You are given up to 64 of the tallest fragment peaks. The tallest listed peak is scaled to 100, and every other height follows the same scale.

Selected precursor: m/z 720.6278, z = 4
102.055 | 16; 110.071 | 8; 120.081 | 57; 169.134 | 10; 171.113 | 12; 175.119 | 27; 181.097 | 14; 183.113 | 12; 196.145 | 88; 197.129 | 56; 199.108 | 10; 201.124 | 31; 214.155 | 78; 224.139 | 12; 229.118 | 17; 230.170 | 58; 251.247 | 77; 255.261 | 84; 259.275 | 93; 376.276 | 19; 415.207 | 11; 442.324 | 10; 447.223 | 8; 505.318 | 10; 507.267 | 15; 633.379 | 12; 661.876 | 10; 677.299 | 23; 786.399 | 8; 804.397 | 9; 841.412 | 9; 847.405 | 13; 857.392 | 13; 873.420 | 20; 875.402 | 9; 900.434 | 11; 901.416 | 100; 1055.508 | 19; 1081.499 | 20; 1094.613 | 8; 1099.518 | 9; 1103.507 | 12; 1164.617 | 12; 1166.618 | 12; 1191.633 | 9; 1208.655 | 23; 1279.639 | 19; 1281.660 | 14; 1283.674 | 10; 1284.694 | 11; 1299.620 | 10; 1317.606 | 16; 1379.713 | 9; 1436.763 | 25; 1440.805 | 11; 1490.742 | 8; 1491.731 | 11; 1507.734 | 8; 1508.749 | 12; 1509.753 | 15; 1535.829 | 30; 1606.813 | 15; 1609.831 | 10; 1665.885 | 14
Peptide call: QIFDSRGNPTVEVDLNTEK(+229.16)GQFR
Certainty: fairly high, 90%
Calculated monoisotopic mass: 2878.4776 Da
Matched intensity: 35%
Cleavages seen: 8 of 22
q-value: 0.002
From protein: Enolase (MGAL_10B060766, A0A8B6C2P9)
Protein positions: 10-32
Protein's organism: Mytilus galloprovincialis
Observed mass: 2878.482 Da
Fragment ions:
175.12	y1+
507.27	y4+
1094.61	y7+
1208.66	y8+
1436.76	y10+
1535.83	y11+
804.40	b7+
1279.64	b21++
1191.63	y8-NH3+
224.14	b2-H2O+
900.43	b8-H2O+
901.42	b8-NH3+
1099.52	b10-NH3+
214.16	a2+
102.06	immonium E
120.08	immonium F
230.17	tag ion

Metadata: Sample origin: Mytilus galloprovincialis. Sample details: run type: fraction series; material: gills; mixed conditions: control, solvent control (acetone) and TDCPP 10 µg/L at 7 and 28 days; extract: high pH reversed-phase peptide fraction; fraction: fraction 4. Peptides were produced with trypsin as the protease. The measurements were made on LTQ Orbitrap Elite.